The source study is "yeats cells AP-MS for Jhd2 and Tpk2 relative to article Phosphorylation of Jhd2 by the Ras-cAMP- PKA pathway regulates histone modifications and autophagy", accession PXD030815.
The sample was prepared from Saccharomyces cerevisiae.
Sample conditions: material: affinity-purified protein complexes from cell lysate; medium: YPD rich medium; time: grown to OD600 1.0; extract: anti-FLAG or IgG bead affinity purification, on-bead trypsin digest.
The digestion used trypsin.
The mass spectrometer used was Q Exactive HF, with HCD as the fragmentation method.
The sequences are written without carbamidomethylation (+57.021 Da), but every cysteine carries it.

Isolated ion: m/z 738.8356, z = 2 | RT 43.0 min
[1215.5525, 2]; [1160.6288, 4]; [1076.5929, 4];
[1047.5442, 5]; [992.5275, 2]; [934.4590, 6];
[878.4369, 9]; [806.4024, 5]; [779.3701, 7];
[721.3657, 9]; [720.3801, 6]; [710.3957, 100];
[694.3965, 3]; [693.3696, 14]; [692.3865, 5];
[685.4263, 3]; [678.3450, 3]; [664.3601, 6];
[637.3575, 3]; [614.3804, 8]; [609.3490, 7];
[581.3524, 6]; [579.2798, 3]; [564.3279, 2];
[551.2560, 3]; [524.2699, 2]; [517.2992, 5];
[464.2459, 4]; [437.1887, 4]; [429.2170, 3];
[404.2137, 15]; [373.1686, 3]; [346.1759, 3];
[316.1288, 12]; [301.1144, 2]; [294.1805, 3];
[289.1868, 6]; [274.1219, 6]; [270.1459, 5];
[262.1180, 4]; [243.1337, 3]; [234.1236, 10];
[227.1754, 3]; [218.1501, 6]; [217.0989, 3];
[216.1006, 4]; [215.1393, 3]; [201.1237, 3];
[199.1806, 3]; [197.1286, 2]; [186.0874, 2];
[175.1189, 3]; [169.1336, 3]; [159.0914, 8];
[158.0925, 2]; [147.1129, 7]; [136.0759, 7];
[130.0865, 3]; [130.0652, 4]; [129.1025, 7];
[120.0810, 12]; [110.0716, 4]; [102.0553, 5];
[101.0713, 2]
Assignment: NFDANYDLTEFK (0.90)
Mods: none | Elemental formula: C67H93N15O23 | Calculated mass: 1475.6569 Da | Precursor error: -0.2 ppm | Share of listed intensity explained: 16% | Backbone bonds with an ion: 5 of 11 | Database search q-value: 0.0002 | Protein: Transcription elongation factor SPT6 (SPT6, P23615) | Precursor neutral mass: 1475.657 Da | Order not fixed by the main ion series: N1-F2, D3-D7, T9-E10
Fragment matches:
Imm-E	102.0553
Imm-F	120.0810
y(1)-18	129.1025
y(1)-17	130.0865
Imm-Y	136.0759
y(1)	147.1129
a(2)	234.1236
b(2)	262.1180
y(2)	294.1805
y(4)	524.2699
y(5)	637.3575
y(10)	1215.5525
Apparently also in the isolation window: WELLQQVDTSTR/2 at m/z 738.38, with y(1) 175.1189, b(2) 316.1288, y(4) 464.2459, y(6) 678.3450, y(7) 806.4024, y(8) 934.4590, y(9) 1047.5442, y(10) 1160.6288